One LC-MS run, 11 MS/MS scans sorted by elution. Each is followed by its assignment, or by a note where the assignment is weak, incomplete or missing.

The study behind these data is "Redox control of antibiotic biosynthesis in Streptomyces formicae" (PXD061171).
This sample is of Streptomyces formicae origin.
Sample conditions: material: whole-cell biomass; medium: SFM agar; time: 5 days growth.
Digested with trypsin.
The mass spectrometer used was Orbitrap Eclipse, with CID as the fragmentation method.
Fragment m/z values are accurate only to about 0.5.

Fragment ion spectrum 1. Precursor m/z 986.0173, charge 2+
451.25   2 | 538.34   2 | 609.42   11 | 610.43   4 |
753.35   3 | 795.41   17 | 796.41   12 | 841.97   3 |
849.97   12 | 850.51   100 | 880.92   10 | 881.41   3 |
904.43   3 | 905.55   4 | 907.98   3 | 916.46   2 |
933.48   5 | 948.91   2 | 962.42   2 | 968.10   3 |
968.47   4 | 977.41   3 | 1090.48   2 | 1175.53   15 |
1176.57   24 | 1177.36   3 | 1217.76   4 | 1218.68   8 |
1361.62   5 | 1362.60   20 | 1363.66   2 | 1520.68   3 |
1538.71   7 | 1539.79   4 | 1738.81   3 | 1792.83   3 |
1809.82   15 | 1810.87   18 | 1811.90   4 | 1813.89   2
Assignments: no ion series assigned
Matches: no confident match

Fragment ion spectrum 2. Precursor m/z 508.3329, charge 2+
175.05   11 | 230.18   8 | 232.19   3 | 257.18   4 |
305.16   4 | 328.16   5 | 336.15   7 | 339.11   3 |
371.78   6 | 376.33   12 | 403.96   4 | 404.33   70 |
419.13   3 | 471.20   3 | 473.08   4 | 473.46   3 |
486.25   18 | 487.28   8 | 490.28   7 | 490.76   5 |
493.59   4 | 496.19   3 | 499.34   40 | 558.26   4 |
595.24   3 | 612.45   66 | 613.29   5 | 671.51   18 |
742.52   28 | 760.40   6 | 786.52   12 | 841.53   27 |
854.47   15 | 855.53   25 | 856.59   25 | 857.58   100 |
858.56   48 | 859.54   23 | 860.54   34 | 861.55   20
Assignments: 175.05 is y1 | 612.45 is y6 | 404.33 is b1 | 558.26 is b3 | 671.51 is b4 | 742.52 is b5 | 841.53 is b6 | 257.18 is y2-NH3 | 328.16 is y3-NH3 | 376.33 is a1 | 473.46 is a2 | 499.34 is precursor-H2O^2 | 613.29 is y6 13C
Matches:
  [TMTpro]-VPGLAVR: 75%
  anything else: 25%

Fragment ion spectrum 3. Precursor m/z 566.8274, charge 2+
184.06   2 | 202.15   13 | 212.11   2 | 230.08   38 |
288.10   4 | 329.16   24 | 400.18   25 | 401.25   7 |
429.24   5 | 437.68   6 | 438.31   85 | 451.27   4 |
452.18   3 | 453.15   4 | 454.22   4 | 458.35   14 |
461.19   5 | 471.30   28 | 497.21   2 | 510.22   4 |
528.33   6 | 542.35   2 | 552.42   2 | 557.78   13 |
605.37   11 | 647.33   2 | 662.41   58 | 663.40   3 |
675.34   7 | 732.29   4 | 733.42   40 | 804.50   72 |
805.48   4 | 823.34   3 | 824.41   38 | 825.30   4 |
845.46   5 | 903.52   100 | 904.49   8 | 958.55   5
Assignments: no ion series assigned
Matches: no confident match

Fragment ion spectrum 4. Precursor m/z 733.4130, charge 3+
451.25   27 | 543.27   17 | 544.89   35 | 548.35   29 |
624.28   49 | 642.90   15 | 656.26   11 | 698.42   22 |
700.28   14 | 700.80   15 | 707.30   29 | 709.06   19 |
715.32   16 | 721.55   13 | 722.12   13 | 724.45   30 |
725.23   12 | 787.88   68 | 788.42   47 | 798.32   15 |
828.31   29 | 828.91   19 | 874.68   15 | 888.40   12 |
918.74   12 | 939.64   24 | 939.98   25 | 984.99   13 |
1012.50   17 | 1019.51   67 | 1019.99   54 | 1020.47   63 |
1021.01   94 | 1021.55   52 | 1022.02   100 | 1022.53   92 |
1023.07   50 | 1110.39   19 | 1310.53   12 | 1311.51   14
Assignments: 543.27 is y5 | 656.26 is y6 | 544.89 is y7^2 | 787.88 is y11^2 | 624.28 is b3 | 1110.39 is b7 | 828.31 is b9^2 | 1012.50 is b13^2
Matches:
  [TMTpro]-GFDAWNDK[TMTpro]LPASLR: 85%
  anything else: 15%
Share of listed intensity explained: 19%
Species: Streptomyces formicae

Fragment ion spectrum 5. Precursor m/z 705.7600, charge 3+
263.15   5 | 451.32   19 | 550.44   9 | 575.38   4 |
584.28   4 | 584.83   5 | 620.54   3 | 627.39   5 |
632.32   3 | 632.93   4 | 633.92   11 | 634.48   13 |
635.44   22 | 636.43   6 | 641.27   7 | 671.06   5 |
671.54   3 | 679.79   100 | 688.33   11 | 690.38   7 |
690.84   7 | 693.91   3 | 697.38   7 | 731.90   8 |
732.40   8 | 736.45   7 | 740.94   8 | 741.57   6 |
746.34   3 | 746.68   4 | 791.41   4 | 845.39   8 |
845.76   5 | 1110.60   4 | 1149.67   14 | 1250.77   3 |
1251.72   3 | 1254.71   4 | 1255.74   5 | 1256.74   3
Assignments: 451.32 is y1 | 635.44 is y3 | 736.45 is y4 | 584.28 is b8^2 | 633.92 is b9^2 | 690.38 is b10^2 | 740.94 is b11^2 | 1149.67 is b8-H2O | 575.38 is b8-H2O^2 | 731.90 is b11-H2O^2 | 636.43 is y3 13C
Matches:
  [TMTpro]-GDLIVHVEVLTPSK[TMTpro]: 75%
  anything else: 25%

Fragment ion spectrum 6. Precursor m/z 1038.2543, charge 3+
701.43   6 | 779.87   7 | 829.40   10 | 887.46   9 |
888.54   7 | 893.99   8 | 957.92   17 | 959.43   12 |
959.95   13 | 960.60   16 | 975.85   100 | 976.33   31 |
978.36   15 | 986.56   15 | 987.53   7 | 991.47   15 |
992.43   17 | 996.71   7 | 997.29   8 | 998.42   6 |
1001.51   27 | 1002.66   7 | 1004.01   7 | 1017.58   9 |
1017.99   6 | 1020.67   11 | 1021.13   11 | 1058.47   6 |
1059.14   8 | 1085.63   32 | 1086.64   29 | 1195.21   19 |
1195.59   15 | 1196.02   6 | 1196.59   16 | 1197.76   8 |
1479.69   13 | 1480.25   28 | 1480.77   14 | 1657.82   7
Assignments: no ion series assigned
Matches: unassigned

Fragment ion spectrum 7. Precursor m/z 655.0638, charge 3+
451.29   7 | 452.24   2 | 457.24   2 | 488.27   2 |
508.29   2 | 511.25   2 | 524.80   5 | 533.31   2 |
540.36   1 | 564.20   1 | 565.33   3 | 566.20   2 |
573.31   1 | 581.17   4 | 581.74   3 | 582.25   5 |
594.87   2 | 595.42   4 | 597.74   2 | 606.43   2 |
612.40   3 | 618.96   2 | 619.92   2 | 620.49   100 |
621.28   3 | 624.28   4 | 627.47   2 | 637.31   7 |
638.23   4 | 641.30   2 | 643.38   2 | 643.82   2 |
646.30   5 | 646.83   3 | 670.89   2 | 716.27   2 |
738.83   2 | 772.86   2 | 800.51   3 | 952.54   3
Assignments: no ion series assigned
Matches: unassigned

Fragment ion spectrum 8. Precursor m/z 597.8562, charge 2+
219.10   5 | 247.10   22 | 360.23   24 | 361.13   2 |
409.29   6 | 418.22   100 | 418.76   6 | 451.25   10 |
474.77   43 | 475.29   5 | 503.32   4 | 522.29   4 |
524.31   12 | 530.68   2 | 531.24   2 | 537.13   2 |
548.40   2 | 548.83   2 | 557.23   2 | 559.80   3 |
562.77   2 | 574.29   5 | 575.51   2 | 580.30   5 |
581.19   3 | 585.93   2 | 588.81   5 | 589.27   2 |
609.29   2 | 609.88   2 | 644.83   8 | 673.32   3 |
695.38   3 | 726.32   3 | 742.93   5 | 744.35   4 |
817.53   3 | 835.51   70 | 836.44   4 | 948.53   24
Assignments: no ion series assigned
Matches: no reliable match

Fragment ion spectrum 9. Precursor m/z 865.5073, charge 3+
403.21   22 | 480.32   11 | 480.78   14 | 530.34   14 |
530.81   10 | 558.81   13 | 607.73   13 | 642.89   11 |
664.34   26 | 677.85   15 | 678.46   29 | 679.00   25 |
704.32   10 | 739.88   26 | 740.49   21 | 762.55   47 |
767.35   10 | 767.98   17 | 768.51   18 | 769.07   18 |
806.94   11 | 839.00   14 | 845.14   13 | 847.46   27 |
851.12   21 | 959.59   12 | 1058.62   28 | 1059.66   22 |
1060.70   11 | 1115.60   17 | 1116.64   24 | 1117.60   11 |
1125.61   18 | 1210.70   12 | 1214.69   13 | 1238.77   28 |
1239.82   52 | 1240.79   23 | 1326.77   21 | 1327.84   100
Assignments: no ion series assigned
Matches: unassigned

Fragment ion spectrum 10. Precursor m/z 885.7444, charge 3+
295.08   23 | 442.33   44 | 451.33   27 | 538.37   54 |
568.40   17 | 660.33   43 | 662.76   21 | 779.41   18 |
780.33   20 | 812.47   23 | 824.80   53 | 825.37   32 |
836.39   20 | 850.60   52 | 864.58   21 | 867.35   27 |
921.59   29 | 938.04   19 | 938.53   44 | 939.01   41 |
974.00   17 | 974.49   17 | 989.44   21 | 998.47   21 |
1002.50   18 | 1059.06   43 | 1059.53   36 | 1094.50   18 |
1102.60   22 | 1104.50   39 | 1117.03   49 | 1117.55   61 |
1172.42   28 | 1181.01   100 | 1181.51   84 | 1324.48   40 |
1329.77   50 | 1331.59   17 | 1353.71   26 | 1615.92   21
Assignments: no ion series assigned
Matches: not identified

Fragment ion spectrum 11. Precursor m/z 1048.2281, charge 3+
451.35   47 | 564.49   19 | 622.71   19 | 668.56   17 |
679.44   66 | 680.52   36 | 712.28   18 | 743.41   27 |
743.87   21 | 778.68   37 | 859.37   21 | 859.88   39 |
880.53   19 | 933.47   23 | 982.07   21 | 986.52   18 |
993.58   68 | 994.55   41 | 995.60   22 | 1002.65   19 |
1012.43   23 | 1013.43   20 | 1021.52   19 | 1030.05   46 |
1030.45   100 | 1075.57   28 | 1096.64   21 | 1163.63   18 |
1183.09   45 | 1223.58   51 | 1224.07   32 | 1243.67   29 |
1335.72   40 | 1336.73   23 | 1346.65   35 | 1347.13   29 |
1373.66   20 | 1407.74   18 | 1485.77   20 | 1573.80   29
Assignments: no ion series assigned
Matches: unassigned